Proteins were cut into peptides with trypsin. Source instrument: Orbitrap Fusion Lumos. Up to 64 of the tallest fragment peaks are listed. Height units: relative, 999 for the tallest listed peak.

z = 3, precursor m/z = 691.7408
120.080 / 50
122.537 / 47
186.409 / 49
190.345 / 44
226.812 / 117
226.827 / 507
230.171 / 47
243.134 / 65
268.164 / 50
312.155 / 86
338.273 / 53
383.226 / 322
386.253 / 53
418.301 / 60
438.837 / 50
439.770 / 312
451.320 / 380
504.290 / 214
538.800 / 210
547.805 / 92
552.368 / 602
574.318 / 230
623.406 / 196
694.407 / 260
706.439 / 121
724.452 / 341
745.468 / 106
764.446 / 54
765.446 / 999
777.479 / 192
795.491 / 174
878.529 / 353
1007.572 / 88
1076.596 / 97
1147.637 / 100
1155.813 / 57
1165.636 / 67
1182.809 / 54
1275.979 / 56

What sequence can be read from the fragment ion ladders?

With a charge of 3+, the precursor at m/z 691.7408 amounts to 2072.201 Da as a neutral molecule.

For the y series, read from the C-terminus and start from water plus a proton (19.018):
y1 451.320: +432.302 = K(+304.21)
y2 552.368: +101.048 = T
y3 623.406: +71.038 = A
y4 724.452: +101.046 = T
y5 795.491: +71.039 = A
Beyond the last y ion, up to the whole peptide (MH+): 1277.72 = an unassigned stretch

Starting from a proton (1.007), the b series reads from the N-terminus:
b1 418.301: +417.294 = L/I with the terminal +304.21
b3 694.407: +276.106 = a gap that could be E + F
b4 765.446: +71.039 = A
b5 878.529: +113.083 = L/I
b6 1007.572: +129.043 = E
b8 1165.636: +158.064 = a gap that could be A + S, or G + T

From b 1165.636, y 795.491 and the neutral mass: 113.09 = L/I

The steps fix (+304.21)-L[gap 276.106]ALE[gap 158.064]LATATK(+304.21), where a mass stands for residues that they leave open. Read L as L or I.

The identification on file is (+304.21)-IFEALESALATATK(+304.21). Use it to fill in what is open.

276.106: FE, 276.111 by calculation
158.064: SA, 158.069 by calculation
The peptide's calculated mass is 2072.201 Da.

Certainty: secure, 99%
Peak identities: 451.320 (y1) | 552.368 (y2) | 623.406 (y3) | 724.452 (y4) | 795.491 (y5) | 418.301 (b1) | 694.407 (b3) | 765.446 (b4) | 878.529 (b5) | 1007.572 (b6) | 1165.636 (b8) | 706.439 (y4-H2O) | 777.479 (y5-H2O) | 1076.596 (b7-H2O) | 1147.637 (b8-H2O) | 243.134 (internal LE) | 120.080 (imm F)